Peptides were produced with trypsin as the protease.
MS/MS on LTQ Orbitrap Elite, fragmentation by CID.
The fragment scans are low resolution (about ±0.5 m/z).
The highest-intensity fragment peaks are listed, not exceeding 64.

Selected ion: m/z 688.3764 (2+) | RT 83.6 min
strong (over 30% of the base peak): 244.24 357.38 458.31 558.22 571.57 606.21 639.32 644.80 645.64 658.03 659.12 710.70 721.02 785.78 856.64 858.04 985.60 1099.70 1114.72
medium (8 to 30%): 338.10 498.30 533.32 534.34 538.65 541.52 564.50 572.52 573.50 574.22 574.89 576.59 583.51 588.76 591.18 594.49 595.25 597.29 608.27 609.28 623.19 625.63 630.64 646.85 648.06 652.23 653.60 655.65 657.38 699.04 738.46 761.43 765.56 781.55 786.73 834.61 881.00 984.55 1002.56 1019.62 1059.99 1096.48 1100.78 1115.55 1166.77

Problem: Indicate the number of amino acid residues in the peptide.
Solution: 12 residues.

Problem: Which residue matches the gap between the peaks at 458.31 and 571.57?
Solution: The gap equals 113.26 and corresponds to leucine or isoleucine (L/I), which has a residue mass of 113.08.

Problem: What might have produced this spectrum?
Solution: FENEALTITLPK
P(correct): 99%

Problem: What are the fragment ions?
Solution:
1099.70 → y10
856.64 → y8
785.78 → y7
244.24 → y2
458.31 → y4
357.38 → y3
571.57 → y5
1114.72 → b10-H2O
985.60 → y9
591.18 → b5
1100.78 → y10 13C
1019.62 → b9
786.73 → y7 13C
574.22 → b5-NH3
1002.56 → b9-NH3
1115.55 → b10-H2O 13C